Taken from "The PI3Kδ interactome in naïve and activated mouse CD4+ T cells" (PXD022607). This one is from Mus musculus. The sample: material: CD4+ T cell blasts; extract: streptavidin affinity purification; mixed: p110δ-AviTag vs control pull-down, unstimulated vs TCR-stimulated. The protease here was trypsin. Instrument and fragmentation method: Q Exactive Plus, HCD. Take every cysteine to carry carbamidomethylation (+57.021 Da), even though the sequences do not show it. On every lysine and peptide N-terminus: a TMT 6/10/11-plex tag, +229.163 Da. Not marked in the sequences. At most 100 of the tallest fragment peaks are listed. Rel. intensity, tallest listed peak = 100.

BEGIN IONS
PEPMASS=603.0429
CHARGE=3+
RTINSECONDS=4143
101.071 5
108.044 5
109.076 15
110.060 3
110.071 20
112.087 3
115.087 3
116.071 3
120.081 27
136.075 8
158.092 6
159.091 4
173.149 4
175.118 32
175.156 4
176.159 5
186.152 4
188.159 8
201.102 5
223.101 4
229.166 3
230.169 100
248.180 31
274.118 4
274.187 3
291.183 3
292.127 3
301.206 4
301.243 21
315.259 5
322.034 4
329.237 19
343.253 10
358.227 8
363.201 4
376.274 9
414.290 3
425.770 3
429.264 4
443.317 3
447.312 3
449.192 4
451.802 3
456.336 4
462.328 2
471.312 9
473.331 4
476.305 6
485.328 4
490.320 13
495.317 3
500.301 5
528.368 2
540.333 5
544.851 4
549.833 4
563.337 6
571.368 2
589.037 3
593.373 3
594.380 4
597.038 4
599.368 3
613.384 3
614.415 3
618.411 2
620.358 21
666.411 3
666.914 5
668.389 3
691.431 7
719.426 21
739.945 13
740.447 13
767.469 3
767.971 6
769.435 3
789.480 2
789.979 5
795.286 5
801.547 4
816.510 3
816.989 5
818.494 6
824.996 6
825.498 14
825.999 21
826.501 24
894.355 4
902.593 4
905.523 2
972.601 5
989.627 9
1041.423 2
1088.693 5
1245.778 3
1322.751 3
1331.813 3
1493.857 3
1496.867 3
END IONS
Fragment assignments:
112.087  imm R-NH3
120.081  imm F
158.092  y1-NH3
175.118  y1
230.169  whole tag
274.118  internal-FSG-H2O
274.187  y2
292.127  internal-FSG
301.243  a1
329.237  b1
451.802  y6 2+
476.305  b2
495.317  y7 2+
528.368  internal-GLK
544.851  y8 2+
563.337  b3
594.380  y9 2+
597.038  parent-H2O 3+
614.415  y3-NH3
620.358  b4
666.411  y11 2+
691.431  a5
719.426  b5
739.945  y12 2+
740.447  y12 2+ isotope
767.469  b11 2+
767.971  b11 2+ isotope
801.547  y5
818.494  b6
902.593  y6
905.523  b7
972.601  y7-NH3
989.627  y7
1088.693  y8
1331.813  y11
Peptide matches:
* VFSGVVSTGLKVR (prob. 0.99)
Calculated monoisotopic mass: 1806.1133 Da | Precursor mass error: -3.6 ppm | Share of listed intensity explained: 50% | Cleavages seen: 10 of 12 | Protein: Elongation factor 2 (Eef2, P58252) | Protein positions: 416-428 | Species: Mus musculus | Observed mass: 1806.107 Da | Stretches of unproven order: G9-K11